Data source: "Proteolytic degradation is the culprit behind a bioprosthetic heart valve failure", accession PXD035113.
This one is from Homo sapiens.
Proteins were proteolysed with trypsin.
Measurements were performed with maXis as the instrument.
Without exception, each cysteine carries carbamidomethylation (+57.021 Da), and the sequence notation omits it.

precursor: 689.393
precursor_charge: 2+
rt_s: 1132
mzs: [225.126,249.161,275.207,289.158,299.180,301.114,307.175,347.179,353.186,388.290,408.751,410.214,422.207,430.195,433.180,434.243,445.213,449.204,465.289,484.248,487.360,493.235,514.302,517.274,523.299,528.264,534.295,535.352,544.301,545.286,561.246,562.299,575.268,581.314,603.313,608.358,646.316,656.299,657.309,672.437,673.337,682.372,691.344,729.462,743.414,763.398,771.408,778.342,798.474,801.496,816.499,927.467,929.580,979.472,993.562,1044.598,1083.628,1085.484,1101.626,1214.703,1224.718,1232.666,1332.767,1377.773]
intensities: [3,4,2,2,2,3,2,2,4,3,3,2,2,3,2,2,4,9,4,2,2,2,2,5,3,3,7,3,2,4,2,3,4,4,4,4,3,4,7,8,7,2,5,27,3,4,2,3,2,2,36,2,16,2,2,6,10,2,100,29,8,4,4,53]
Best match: YLGDLSGGQVLKK [almost certain, 99%]
Modified residues: none
Elemental formula: C62H104N16O19
Bonds covered: 10 of 12
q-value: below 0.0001
Taxon: Homo sapiens
Peak assignments:
275.207 → y2 +KK
388.290 → y3 +L
487.360 → y4 +V
672.437 → y6 +GQ
729.462 → y7 +G
816.499 → y8 +S
408.751 → y8++
929.580 → y9 +L
465.289 → y9++
1044.598 → y10 +D
1101.626 → y11 +G
1214.703 → y12 +L
449.204 → b4
798.474 → y8-H2O
514.302 → y10-NH3++
1083.628 → y11-H2O
249.161 → a2
1377.773 → prec